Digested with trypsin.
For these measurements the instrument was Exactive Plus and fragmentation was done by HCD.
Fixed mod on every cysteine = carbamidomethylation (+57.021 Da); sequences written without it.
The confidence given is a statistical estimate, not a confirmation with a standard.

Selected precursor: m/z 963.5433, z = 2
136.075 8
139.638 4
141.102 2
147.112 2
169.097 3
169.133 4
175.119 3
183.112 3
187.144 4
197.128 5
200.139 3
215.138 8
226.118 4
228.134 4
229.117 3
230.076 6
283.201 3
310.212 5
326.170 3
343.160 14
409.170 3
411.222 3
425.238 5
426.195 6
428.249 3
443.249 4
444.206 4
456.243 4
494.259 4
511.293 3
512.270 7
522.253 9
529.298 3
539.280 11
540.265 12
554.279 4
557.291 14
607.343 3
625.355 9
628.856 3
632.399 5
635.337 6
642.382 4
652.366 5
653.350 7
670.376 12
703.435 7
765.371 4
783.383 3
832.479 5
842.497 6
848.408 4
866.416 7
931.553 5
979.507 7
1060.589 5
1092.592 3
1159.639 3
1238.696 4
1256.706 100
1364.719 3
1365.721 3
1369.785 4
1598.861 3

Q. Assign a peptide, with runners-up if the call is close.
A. LTIDNIPVEVEAGTTILK
Posterior probability: 0.99

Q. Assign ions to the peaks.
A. y1 (147.112); a2 (187.144); b2-H2O (197.128); internal-NI-CO (200.139); b2 (215.138); internal-NI (228.134); internal-ID (229.117); internal-DN (230.076); b3-H2O (310.212); internal-PVE (326.170); internal-IDN (343.160); b4-H2O (425.238); b4 (443.249); internal-TIDN (444.206); internal-IDNI (456.243); a5 (529.298); b5-H2O (539.280); b5-NH3 (540.265); internal-PVEVE (554.279); b5 (557.291); y12(2+) (628.856); y6 (632.399); a6 (642.382); b6-H2O (652.366); b6-NH3 (653.350); b6 (670.376); y7 (703.435); y8 (832.479); y9 (931.553); y10 (1060.589); y12-H2O (1238.696); y12 (1256.706); y13 (1369.785); y15 (1598.861)